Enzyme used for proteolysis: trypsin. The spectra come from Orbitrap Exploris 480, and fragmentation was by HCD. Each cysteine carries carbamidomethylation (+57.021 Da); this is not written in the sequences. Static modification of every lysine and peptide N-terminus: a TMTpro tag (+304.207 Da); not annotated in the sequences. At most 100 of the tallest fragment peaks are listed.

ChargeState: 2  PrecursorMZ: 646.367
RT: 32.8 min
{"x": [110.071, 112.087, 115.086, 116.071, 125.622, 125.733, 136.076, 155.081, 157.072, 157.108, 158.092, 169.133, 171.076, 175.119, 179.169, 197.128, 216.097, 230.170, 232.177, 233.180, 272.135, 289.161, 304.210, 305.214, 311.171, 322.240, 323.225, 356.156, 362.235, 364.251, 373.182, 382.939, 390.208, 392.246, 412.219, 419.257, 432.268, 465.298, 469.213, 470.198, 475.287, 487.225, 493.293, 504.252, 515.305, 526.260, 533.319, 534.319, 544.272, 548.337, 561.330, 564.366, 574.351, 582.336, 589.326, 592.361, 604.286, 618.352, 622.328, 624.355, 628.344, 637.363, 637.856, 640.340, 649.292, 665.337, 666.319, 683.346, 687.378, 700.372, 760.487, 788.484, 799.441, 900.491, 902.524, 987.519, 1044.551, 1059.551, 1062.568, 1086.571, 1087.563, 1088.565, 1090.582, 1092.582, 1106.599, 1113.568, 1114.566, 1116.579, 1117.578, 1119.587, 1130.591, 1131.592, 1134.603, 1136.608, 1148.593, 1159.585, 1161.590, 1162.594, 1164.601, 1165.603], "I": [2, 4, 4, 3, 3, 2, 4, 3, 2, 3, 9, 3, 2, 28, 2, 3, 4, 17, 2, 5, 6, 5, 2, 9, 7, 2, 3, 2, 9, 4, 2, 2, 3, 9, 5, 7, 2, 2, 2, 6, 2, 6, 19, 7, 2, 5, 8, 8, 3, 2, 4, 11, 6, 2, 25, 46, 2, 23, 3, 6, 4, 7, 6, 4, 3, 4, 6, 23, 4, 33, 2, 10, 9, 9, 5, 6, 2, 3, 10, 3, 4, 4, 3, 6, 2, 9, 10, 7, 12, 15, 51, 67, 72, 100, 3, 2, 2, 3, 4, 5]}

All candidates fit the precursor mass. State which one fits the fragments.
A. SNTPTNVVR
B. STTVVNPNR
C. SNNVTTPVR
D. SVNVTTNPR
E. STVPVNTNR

It is E, STVPVNTNR. b and y ions matched in the spectrum: 3 for A, 6 for B, 3 for C, 4 for D and 12 for E.

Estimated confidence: near certain, 99%
What each peak is: 175.119 y1 | 289.161 y2 | 390.208 y3 | 504.252 y4 | 700.372 y6 | 799.441 y7 | 900.491 y8 | 392.246 b1 | 493.293 b2 | 592.361 b3 | 788.484 b5 | 902.524 b6 | 157.108 y1-H2O | 158.092 y1-NH3 | 272.135 y2-NH3 | 373.182 y3-NH3 | 487.225 y4-NH3 | 683.346 y6-NH3 | 475.287 b2-H2O | 574.351 b3-H2O | 364.251 a1 | 465.298 a2 | 564.366 a3 | 760.487 a5 | 637.363 precursor-H2O^2+ | 637.856 precursor-NH3^2+ | 311.171 internal-PVN | 412.219 internal-PVNT | 526.260 internal-PVNTN | 112.087 R-NH3 immonium | 305.214 cleaved tag